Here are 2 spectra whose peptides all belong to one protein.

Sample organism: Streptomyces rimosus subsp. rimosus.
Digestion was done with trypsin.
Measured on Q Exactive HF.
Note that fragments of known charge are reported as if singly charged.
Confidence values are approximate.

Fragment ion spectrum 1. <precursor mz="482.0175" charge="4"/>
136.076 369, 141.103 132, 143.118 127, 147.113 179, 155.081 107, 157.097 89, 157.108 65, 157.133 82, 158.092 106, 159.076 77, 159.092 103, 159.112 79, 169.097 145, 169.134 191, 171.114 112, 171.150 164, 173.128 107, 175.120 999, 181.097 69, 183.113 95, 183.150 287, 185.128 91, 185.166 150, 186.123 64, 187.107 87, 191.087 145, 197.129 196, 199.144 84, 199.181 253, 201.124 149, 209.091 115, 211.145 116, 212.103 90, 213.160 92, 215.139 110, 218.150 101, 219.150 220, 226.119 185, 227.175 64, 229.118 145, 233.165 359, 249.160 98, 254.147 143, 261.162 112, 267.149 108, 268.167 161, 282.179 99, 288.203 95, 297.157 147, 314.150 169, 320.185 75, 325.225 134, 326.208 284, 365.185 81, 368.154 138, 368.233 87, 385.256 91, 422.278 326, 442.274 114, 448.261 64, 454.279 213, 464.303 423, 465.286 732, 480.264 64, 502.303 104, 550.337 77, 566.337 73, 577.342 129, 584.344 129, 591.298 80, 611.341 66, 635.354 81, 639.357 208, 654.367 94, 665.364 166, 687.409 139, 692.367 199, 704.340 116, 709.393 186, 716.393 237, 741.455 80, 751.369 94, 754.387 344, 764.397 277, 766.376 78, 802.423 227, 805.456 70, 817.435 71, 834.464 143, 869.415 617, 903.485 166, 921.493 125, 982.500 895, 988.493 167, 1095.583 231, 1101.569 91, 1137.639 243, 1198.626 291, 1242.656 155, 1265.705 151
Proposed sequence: TKAPVSVFLLDDHEVVR
Estimated probability: 0.99
Other candidates: none in contention
Peak labels: y1 (175.120), y8 (982.500), y7 (869.415), y6 (754.387), y9 (1095.583), y5 (639.357), internal APV (268.167), y10 (1242.656), b6 (584.344), b11-H2O 2+ (577.342), y1-NH3 (158.092), y4 (502.303), b5 2+ (249.160), y5 2+ (320.185), b6-H2O (566.337), b15-H2O 2+ (817.435), y1-H2O (157.108)

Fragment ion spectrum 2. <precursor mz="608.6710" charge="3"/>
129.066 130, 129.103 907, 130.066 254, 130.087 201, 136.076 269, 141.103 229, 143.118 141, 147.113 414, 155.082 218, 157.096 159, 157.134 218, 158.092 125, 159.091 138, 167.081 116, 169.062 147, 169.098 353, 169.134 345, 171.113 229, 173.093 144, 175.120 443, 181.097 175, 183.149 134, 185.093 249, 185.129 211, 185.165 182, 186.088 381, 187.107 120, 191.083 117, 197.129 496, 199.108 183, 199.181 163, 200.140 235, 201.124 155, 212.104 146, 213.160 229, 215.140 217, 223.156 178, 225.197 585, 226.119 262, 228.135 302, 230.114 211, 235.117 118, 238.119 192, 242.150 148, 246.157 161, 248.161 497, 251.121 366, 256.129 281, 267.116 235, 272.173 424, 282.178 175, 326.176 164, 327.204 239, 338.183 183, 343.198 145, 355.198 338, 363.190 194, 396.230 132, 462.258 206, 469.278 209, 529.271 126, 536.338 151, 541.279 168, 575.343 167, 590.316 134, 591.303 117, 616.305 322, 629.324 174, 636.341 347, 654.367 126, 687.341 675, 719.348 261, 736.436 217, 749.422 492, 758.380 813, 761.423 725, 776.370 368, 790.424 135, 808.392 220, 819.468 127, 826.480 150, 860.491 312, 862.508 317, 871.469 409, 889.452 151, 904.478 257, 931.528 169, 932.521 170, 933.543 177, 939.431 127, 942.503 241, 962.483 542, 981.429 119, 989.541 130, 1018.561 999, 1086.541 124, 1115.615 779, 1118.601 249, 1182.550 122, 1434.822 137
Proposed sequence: VQAAVIATQALAASQEPR
Estimated probability: 0.99
Other candidates: none in contention
Peak labels: y7 (758.380), y6 (687.341), y1 (175.120), y2 (272.173), y8 (871.469), y5 (616.305), b2 (228.135), y9 (942.503), a2 (200.140), b8-H2O (736.436), b5 (469.278), y16-NH3 2+ (790.424), y4 (529.271), y1-NH3 (158.092)

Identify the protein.
Transcriptional regulatory protein DevR (DosR) (devR6, A0ABY3ZCD7).

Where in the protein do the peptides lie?
TKAPVSVFLLDDHEVVR (10-26), VQAAVIATQALAASQEPR (213-230).

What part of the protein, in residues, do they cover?
They account for 35 of the protein's 244 residues (14%).